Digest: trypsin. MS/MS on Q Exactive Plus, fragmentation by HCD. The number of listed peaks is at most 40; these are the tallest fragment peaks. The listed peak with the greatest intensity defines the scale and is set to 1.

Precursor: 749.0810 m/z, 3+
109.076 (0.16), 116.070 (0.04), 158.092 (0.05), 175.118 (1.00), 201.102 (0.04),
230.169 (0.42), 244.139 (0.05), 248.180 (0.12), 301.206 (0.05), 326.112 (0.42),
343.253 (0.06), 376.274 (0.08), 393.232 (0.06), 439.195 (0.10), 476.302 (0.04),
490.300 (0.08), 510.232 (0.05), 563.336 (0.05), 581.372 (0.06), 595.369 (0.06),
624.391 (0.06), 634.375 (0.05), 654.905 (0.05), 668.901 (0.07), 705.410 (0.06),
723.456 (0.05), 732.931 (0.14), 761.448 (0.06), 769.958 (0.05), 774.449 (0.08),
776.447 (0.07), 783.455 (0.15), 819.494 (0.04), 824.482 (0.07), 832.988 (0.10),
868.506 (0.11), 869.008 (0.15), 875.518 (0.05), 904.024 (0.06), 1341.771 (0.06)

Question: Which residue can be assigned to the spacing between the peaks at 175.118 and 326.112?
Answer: Peak-to-peak difference 150.994; matches cysteine (C) with trioxidation, residue mass 150.994.

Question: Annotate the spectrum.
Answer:
175.118 → y1 +R
326.112 → y2 +C[Trioxidation]
439.195 → y3 +I
510.232 → y4 +A
301.206 → b1 +[TMT6plex]-A
490.300 → b5++
595.369 → b7++ +PL
668.901 → b8++ +F
732.931 → b9++ +Q
783.455 → b10++ +T
832.988 → b11++ +V
868.506 → b12++ +A
904.024 → b13++ +A
158.092 → y1-NH3
774.449 → b10-H2O++
824.482 → b11-NH3++
230.169 → intact tag
869.008 → b12++ isotope

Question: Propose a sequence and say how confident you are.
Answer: [TMT6plex]-ASFSK[TMT6plex]PLFQTVAAIC[Trioxidation]R
Chance of being right: 90%

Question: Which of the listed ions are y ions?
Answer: y1, y2, y3 and y4.

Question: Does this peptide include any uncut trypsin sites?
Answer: No missed sites.

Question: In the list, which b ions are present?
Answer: b1, b5, b7, b8, b9, b10, b11, b12 and b13.

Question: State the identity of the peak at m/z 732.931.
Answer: m/z 732.931 is assigned as b9++, that is, the first 9 residues (ASFSKPLFQ), charge 2+.